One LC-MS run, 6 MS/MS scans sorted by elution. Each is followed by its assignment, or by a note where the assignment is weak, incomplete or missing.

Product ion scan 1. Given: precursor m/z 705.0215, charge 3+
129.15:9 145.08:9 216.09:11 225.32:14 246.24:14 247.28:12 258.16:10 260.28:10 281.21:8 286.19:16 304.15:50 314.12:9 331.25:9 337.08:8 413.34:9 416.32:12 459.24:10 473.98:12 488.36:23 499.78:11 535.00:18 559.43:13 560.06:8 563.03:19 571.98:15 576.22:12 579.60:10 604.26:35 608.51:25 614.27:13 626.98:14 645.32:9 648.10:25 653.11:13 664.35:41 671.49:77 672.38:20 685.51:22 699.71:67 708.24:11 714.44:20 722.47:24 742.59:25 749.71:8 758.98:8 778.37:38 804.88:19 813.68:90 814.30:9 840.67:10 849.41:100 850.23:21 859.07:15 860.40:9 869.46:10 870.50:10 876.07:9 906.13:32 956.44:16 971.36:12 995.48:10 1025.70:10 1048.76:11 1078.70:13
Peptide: GDMLAAIDRN[Deamidated]GQKAPAQEAR
Est. probability: 0.85
Molecular formula: C86H145N29O31S
Peak annotations:
849.41,y16^2
813.68,y15^2
671.49,y6
304.15,b3
778.37,y14^2
604.26,y17^3
742.59,y7
648.10,y18^3
488.36,b5
286.19,b3-H2O
246.24,y2
559.43,b6
971.36,y18^2
145.08,a2

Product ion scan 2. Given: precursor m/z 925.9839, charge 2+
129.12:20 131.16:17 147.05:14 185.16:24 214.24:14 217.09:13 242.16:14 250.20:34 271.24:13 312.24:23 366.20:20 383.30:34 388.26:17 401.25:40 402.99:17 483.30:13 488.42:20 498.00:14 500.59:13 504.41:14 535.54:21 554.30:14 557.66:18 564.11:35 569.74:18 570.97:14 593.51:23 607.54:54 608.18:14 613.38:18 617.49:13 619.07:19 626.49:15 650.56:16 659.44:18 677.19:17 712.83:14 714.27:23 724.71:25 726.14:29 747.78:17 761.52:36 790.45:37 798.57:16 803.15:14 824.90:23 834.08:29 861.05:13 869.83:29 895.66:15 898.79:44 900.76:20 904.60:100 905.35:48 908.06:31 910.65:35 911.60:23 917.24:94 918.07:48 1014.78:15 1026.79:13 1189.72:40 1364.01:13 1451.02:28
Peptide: [Carbamyl]-GQTASSSYKPALLSNGVK
Est. probability: 0.85
Molecular formula: C79H131N23O28
Peak annotations:
917.24,parent-H2O^2
898.79,y9
1189.72,y11
401.25,b4
761.52,y15^2
383.30,b4-H2O
726.14,y14^2
1451.02,y14
312.24,b3-H2O
488.42,b5
129.12,y1-H2O
147.05,y1
504.41,y5
617.49,y6
1364.01,y13
1026.79,y10

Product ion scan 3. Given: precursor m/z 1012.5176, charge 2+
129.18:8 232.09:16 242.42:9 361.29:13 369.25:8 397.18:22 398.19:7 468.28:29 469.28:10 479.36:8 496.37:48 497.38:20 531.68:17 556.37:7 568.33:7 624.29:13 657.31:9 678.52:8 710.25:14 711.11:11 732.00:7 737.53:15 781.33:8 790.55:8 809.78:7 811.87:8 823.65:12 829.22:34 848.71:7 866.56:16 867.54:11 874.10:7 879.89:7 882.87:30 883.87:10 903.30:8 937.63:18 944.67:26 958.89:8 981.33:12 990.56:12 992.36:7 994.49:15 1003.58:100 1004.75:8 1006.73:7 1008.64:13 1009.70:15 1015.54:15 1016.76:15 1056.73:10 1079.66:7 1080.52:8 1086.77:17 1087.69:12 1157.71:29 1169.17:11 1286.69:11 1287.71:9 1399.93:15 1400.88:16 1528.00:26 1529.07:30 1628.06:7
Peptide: TGTHVGALEAAAGNLEAVEGR as its M+1 isotope
Est. probability: 0.99
Molecular formula: C84H139N27O31
Peak annotations:
496.37,b5
882.87,y18^2
1529.07,y16 13C
1157.71,y12
468.28,a5
944.67,y9
1528.00,y16
397.18,b4
497.38,b5 13C
937.63,b10
1086.77,y11
232.09,y2 or a3
1400.88,y14 13C
866.56,b9
737.53,b8
1399.93,y14
1015.54,y10
1008.64,b11
361.29,y3
624.29,b7
1087.69,y11 13C
990.56,b11-H2O
1286.69,y13
867.54,b9 13C
1287.71,y13 13C
242.42,b3-H2O
479.36,b5-NH3
369.25,a4
1079.66,b12
848.71,b9-H2O
398.19,b4 13C

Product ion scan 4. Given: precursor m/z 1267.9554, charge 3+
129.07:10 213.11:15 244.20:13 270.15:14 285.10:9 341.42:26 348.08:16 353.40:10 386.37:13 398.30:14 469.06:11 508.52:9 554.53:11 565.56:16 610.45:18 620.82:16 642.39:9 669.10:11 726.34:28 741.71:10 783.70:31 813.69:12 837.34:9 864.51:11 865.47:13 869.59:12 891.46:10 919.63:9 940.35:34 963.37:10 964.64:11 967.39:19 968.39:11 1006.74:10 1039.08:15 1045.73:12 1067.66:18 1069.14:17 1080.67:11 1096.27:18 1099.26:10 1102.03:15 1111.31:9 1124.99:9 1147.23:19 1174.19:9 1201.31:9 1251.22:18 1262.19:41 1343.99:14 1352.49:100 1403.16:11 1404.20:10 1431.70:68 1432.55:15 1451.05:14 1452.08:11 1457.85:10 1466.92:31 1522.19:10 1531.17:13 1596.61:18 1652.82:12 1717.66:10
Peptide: LVGVQIMQAGTPSSN[Deamidated]GFEGSLYNPNDGKTYSGSVTPK
Est. probability: 0.55
Not ruled out: LVGVQIMQAGTPSSNGFEGSLYNPN[Deamidated]DGKTYSGSVTPK, probability 0.15; LVGVQIMQAGTPSSNGFEGSLYNPNDGKTYSGSVTPK as its M+1 isotope, probability 0.05; LVGVQIMQAGTPSSNGFEGSLYN[Deamidated]PNDGKTYSGSVTPK, probability 0.05
Peak annotations (best match):
1352.49,y26^2
1431.70,y28^2
1262.19,parent-H2O^3
940.35,b9
1466.92,y29^2
1067.66,y10
610.45,b6
1596.61,y31^2
213.11,b2
270.15,b3
244.20,y2
1531.17,y30^2
869.59,b8
964.64,y18^2
1080.67,b11-H2O
1403.16,y27^2
864.51,y16^2
129.07,y1-H2O
1717.66,y33^2
1522.19,y30-H2O^2

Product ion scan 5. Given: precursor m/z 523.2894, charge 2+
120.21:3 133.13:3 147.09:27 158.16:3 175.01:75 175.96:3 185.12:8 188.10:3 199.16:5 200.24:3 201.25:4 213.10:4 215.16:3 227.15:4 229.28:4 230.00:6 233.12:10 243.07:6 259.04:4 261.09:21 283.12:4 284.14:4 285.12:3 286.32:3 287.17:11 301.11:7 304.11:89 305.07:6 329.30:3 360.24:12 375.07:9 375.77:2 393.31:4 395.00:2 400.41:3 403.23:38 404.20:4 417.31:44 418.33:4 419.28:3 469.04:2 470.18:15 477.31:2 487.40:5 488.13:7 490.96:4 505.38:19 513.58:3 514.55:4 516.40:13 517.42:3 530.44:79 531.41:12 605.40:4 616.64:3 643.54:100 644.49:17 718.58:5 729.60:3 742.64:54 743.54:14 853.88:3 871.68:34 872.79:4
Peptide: unknown

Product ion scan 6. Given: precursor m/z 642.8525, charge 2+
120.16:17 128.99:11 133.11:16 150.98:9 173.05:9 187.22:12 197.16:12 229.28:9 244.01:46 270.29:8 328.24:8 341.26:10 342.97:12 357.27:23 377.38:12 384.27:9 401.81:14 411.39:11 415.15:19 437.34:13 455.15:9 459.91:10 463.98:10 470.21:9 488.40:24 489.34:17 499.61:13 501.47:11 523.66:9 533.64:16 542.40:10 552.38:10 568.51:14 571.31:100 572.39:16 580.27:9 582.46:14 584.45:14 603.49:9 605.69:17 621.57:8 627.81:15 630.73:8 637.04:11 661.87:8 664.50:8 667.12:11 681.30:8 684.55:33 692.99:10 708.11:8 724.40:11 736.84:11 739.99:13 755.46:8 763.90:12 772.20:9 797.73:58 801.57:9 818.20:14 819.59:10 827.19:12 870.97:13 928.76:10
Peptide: [Carbamyl]-AELMLLPIEGR
Est. probability: 0.80
Peak annotations:
571.31,y5
797.73,y7
244.01,b2
684.55,y6
488.40,b4
357.27,b3
572.39,y5 13C
342.97,y6^2
928.76,y8
470.21,b4-H2O

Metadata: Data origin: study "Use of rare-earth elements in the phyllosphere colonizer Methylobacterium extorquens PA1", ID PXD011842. Sample from Methylorubrum extorquens PA1. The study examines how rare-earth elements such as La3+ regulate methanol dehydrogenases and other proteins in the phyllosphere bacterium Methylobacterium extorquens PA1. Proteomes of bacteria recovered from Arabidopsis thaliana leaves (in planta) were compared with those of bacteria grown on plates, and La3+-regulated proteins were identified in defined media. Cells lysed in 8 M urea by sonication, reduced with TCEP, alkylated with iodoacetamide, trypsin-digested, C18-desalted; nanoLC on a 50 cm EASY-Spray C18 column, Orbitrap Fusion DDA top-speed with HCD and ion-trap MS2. The sample: strain: PA1; material: bacterial cells. Proteins were proteolysed with trypsin. Instrument: Orbitrap Fusion (fragmentation by HCD). Fragments were measured at unit resolution, so match them within 0.5 m/z.